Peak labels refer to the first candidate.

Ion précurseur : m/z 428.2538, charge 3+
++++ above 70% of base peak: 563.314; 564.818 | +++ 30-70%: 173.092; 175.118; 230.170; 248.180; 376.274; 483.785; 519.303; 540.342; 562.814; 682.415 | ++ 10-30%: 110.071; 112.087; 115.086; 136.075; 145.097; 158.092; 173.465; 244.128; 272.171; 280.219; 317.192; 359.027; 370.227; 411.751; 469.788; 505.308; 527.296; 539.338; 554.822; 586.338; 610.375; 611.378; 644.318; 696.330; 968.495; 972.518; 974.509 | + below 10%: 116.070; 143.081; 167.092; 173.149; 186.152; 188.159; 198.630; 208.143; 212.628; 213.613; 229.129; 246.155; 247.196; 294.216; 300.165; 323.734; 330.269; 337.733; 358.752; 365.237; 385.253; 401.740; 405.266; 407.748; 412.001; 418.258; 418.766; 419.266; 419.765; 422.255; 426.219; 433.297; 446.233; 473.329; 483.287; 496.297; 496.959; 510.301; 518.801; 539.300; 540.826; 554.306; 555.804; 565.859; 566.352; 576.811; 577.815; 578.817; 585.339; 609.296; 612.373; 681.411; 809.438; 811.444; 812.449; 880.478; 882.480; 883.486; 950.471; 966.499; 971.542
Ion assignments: 112.087 (imm(R-17)), 136.075 (imm(Y)), 158.092 (y1-17), 175.118 (y1), 229.129 (y2-17), 230.170 (tag ion), 246.155 (y2), 294.216 (b1^2+), 300.165 (y3-17), 317.192 (y3), 337.733 (b2^2+), 419.266 (b3^2+), 419.765 (b3^2+ isotope), 422.255 (prec-18^3+), 446.233 (y4), 483.785 (b4^2+), 510.301 (b5-18^2+), 519.303 (b5^2+), 554.822 (b6^2+), 609.296 (y5), 696.330 (y6)
Peptide call: (tmt)-K(tmt)SYEAAR
Probability: 99%
PTMs: a TMT 6/10/11-plex tag on the N-terminus and a TMT 6/10/11-plex tag on K1
Formula: C51[13C]8H97N13[15N]2O16
Calculated monoisotopic mass: 1281.7447 Da
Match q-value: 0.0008
Order taken from the database: none

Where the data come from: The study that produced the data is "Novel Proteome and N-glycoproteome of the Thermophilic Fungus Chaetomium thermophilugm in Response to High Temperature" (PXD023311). In terms of species, the sample is from Thermochaetoides thermophila. Sample details: strain: CGMCC 3.17990; material: mycelium; medium: CCM medium; time: 3 days growth; temperature: 30, 50 and 55 °C mixed in one TMT set; fraction: 12. The proteins underwent trypsin digestion. Instrument and fragmentation method: Q Exactive Plus, HCD.